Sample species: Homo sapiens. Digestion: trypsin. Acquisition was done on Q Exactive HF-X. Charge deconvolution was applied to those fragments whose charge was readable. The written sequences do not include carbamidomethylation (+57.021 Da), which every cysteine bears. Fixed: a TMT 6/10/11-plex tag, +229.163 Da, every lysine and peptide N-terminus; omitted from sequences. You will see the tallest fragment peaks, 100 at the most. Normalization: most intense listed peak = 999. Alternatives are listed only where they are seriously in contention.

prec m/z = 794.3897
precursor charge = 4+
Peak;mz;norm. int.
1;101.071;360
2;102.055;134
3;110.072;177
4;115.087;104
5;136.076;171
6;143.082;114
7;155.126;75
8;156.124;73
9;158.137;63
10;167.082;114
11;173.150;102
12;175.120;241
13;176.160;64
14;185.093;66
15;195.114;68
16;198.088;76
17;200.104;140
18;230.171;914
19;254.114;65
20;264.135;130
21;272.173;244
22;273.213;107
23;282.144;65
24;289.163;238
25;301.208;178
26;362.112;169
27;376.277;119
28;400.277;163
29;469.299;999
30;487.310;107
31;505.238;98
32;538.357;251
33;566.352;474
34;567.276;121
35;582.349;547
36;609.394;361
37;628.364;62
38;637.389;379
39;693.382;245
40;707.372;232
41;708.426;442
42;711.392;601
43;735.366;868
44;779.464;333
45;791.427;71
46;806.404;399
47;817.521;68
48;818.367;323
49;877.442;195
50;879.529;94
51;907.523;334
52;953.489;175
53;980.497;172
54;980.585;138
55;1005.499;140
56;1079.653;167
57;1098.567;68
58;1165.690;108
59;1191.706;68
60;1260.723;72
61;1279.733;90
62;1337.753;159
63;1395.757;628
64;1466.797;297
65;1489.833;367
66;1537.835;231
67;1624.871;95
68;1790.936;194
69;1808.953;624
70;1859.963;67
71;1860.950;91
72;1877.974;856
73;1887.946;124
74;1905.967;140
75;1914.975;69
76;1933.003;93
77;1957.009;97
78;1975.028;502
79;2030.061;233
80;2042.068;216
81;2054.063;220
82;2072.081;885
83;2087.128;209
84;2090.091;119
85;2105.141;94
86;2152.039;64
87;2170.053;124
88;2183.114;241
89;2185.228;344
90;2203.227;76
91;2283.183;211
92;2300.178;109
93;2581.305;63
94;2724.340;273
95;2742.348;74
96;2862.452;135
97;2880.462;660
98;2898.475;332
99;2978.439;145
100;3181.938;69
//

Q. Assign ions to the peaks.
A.
175.120 → y1 +R
272.173 → y2 +P
582.349 → y5 +PGR
711.392 → y6 +E
980.497 → y9 +PGD
1337.753 → y10 +K
1466.797 → y11 +E
1537.835 → y12 +A
1624.871 → y13 +S
1808.953 → y15 +PS
2170.053 → y18 +PPS(ph)
301.208 → b1 +A
400.277 → b2 +V
567.276 → b3 +S(ph)
735.366 → b5 +PA
806.404 → b6 +A
877.442 → b7 +A
1005.499 → b8 +Q
693.382 → y6-H2O
1790.936 → y15-H2O
1877.974 → y16-H3PO4
1975.028 → y17-H3PO4
2072.081 → y18-H3PO4
2152.039 → y18-H2O
469.299 → b3-H3PO4
566.352 → b4-H3PO4
637.389 → b5-H3PO4
708.426 → b6-H3PO4
779.464 → b7-H3PO4
907.523 → b8-H3PO4
273.213 → a1
707.372 → a5
115.087 → internal AA-CO
143.082 → internal AA
167.082 → internal PS-H2O
185.093 → internal PS
195.114 → internal PP
200.104 → internal AQ
362.112 → internal PPS(ph)
487.310 → internal EK
101.071 → imm(Q)
102.055 → imm(E)
230.171 → intact tag

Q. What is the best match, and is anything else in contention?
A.
* AVS(ph)PAAAQPPS(ph)PSSAEKPGDEPGRPR | 90%
* AVS(ph)PAAAQPPSPS(ph)SAEKPGDEPGRPR | 5%

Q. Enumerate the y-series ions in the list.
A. y1, y2, y5, y6, y9, y10, y11, y12, y13, y15 and y18.